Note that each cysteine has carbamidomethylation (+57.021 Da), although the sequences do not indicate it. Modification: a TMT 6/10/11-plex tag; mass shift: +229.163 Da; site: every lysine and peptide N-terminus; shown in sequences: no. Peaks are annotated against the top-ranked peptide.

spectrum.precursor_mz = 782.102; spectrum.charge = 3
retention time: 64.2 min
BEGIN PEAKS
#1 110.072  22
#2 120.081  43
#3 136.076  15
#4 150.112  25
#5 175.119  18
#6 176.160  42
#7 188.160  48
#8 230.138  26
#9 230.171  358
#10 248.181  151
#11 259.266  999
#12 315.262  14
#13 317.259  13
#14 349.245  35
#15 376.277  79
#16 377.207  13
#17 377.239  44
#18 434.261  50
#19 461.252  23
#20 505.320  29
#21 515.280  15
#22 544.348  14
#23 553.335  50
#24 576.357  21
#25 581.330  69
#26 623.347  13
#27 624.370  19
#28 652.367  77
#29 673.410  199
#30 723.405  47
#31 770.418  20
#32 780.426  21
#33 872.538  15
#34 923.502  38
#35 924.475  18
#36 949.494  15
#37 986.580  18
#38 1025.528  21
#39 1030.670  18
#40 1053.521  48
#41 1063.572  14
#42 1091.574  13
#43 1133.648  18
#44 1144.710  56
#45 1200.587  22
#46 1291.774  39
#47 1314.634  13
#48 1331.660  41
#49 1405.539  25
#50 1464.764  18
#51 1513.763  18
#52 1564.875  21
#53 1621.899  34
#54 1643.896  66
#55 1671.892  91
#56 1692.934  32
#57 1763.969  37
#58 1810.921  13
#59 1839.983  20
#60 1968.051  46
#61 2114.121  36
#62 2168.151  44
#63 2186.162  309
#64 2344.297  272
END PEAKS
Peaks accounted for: immonium F = 120.081 | cleaved tag = 230.171 | a(1) = 349.245 | y(1) = 376.277 | b(1) = 377.239 | b(2) = 434.261 | y(2) = 505.320 | y(6) 2+ = 544.348 | a(3) = 553.335 | y(3) = 576.357 | b(3) = 581.330 | a(4) = 624.370 | b(4) = 652.367 | y(4) = 673.410 | b(5) = 723.405 | b(6) = 780.426 | b(8) = 924.475 | a(9) = 1025.528 | y(5) = 1030.670 | b(9) = 1053.521 | y(7) = 1144.710 | b(10) = 1200.587 | y(8) = 1291.774 | b(12) = 1314.634 | y(11) = 1564.875 | y(12) = 1621.899 | a(13) = 1643.896 | b(13) = 1671.892 | y(13) = 1692.934 | y(14) = 1763.969 | b(15) = 1839.983 | y(16) = 1968.051 | p = 2344.297
Rank 1: FGFAAGGSEFGGKPAEK
P(correct): 0.99
Close rivals: none
Modified residues: only the fixed ones
Intensity explained: 49%
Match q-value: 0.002
Source protein: Uncharacterized spore protein YtfJ (ytfJ, O34806)
Position in protein: 47-63
Species: Bacillus subtilis
Measured neutral mass: 2343.284 Da
Order taken from the database: G7-S8

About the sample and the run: Taxon: Bacillus subtilis PY79. Sample details: strain: PY79; material: mature spores; extract: high pH reversed-phase peptide fraction; fraction: 6. The proteins underwent trypsin digestion. Instrument = Orbitrap Fusion.